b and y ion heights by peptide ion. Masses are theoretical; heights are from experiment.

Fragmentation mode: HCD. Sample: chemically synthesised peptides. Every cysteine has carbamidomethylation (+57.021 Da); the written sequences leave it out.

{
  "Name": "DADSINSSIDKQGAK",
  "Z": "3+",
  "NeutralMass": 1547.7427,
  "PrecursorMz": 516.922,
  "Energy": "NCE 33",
  "peakList": [[1047.543, 0.38, "y10"], [933.500, 0.32, "y9"], [846.468, 0.30, "y8"], [759.436, 0.22, "y7"], [717.365, 0.05, "y14++"], [681.847, 1.00, "y13++"], [646.352, 0.28, "y6"], [624.333, 0.56, "y12++"], [580.817, 0.34, "y11++"], [531.325, 0.23, "y5"], [524.275, 0.69, "y10++"], [467.254, 0.20, "y9++"], [423.738, 0.06, "y8++"], [403.230, 0.14, "y4"], [389.130, 0.05, "b4"], [302.098, 0.17, "b3"], [275.171, 0.13, "y3"], [218.150, 0.04, "y2"], [187.071, 0.86, "b2"], [147.113, 0.23, "y1"]]
}

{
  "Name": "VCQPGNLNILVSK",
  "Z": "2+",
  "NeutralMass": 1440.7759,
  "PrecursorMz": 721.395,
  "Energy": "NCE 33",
  "peakList": [[1342.715, 0.01, "y12"], [1208.646, 0.01, "b11"], [1182.684, 0.06, "y11"], [1109.577, 0.01, "b10"], [1054.625, 1.00, "y10"], [996.493, 0.01, "b9"], [957.573, 0.09, "y9"], [900.551, 0.03, "y8"], [883.409, 0.01, "b8"], [786.508, 0.07, "y7"], [769.366, 0.01, "b7"], [673.424, 0.13, "y6"], [671.861, 0.01, "y12++"], [656.282, 0.01, "b6"], [591.846, 0.01, "y11++"], [559.381, 0.08, "y5"], [542.239, 0.01, "b5"], [527.816, 0.14, "y10++"], [485.218, 0.01, "b4"], [450.779, 0.01, "y8++"], [446.297, 0.17, "y4"], [388.165, 0.20, "b3"], [333.213, 0.16, "y3"], [260.106, 0.90, "b2"], [234.145, 0.38, "y2"], [147.113, 0.07, "y1"]]
}

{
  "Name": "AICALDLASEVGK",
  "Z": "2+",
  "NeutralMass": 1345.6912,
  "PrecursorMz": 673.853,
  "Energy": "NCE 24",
  "peakList": [[1200.593, 0.01, "b12"], [1162.577, 0.37, "y11"], [1143.571, 0.02, "b11"], [1044.503, 0.01, "b10"], [1002.547, 0.36, "y10"], [931.509, 0.39, "y9"], [915.460, 0.01, "b9"], [828.428, 0.04, "b8"], [818.425, 0.51, "y8"], [757.391, 0.05, "b7"], [703.398, 0.18, "y7"], [644.307, 0.11, "b6"], [638.334, 0.04, "y12++"], [590.314, 0.29, "y6"], [581.792, 1.00, "y11++"], [529.280, 0.12, "b5"], [519.277, 0.22, "y5"], [466.258, 0.01, "y9++"], [432.245, 0.06, "y4"], [416.196, 0.35, "b4"], [345.159, 0.53, "b3"], [303.203, 0.10, "y3"], [204.134, 0.24, "y2"], [185.128, 0.26, "b2"], [147.113, 0.02, "y1"]]
}

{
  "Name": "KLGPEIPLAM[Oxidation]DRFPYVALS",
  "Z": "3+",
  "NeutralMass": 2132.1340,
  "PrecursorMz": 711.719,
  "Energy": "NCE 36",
  "peakList": [[958.011, 0.61, "b17++"], [922.492, 0.59, "b16++"], [919.561, 0.02, "b9"], [872.958, 1.00, "b15++"], [869.448, 0.02, "y15++"], [848.524, 0.03, "b8"], [791.427, 0.04, "b14++"], [742.900, 0.58, "b13++"], [669.366, 0.10, "b12++"], [638.387, 0.37, "b6"], [525.303, 0.08, "b5"], [368.224, 0.04, "b7++"], [299.208, 0.05, "b3"], [290.171, 0.03, "y3"], [242.186, 0.08, "b2"], [219.134, 0.34, "y2"], [106.050, 0.11, "y1"]]
}

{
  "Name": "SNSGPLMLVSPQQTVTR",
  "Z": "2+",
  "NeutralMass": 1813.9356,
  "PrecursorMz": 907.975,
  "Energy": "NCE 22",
  "peakList": [[1613.868, 0.02, "y15"], [1469.814, 0.03, "y13"], [1259.678, 0.17, "y11"], [1128.637, 0.53, "y10"], [1015.553, 0.44, "y9"], [986.498, 0.12, "b10"], [916.485, 1.00, "y8"], [899.466, 0.54, "b9"], [829.453, 0.42, "y7"], [807.438, 0.09, "y15++"], [800.397, 0.12, "b8"], [763.922, 0.14, "y14++"], [735.411, 0.16, "y13++"], [687.313, 0.15, "b7"], [604.341, 0.02, "y5"], [556.273, 0.06, "b6"], [476.283, 0.03, "y4"], [375.235, 0.02, "y3"], [276.167, 0.06, "y2"], [175.119, 0.05, "y1"]]
}

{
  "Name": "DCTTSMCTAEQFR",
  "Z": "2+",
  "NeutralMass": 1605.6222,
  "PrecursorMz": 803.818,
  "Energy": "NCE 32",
  "peakList": [[1331.572, 0.52, "y11"], [1230.524, 0.79, "y10"], [1129.476, 1.00, "y9"], [1042.444, 0.89, "y8"], [911.404, 0.94, "y7"], [751.373, 0.89, "y6"], [650.326, 0.60, "y5"], [579.289, 0.47, "y4"], [450.246, 0.45, "y3"], [322.187, 0.28, "y2"], [276.065, 0.54, "b2"], [175.119, 0.36, "y1"]]
}

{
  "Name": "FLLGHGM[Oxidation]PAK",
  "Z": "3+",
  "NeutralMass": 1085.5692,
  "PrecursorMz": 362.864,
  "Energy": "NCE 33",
  "peakList": [[826.424, 0.05, "y8"], [772.381, 0.03, "b7"], [713.340, 0.35, "y7"], [656.318, 0.12, "y6"], [519.260, 0.73, "y5"], [470.258, 0.05, "y9++"], [462.238, 0.08, "y4"], [413.716, 0.38, "y8++"], [357.174, 0.85, "y7++"], [328.663, 0.94, "y6++"], [315.203, 1.00, "y3"], [261.160, 0.17, "b2"], [231.623, 0.02, "y4++"], [218.150, 0.23, "y2"], [147.113, 0.91, "y1"]]
}

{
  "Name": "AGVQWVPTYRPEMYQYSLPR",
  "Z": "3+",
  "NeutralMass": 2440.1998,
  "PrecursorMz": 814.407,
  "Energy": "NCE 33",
  "peakList": [[1283.609, 0.07, "y10"], [1107.544, 0.07, "y17++"], [1057.514, 0.03, "y8"], [1043.514, 0.31, "y16++"], [950.475, 0.29, "y15++"], [926.473, 0.01, "y7"], [900.941, 1.00, "y14++"], [852.414, 0.03, "y13++"], [763.410, 0.02, "y6"], [720.359, 0.03, "y11++"], [641.341, 0.04, "b6"], [635.351, 0.02, "y5"], [542.272, 0.07, "b5"], [472.288, 0.01, "y4"], [385.256, 0.01, "y3"], [356.193, 0.06, "b4"], [272.172, 0.04, "y2"], [228.134, 0.13, "b3"], [175.119, 0.05, "y1"]]
}

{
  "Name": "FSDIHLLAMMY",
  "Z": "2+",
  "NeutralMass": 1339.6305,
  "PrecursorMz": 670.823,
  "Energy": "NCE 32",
  "peakList": [[1159.564, 0.05, "b10"], [1028.523, 0.47, "b9"], [897.483, 1.00, "b8"], [826.446, 0.32, "b7"], [713.362, 0.43, "b6"], [600.278, 0.29, "b5"], [449.245, 0.04, "b8++"], [313.122, 0.41, "y2"], [182.081, 0.67, "y1"]]
}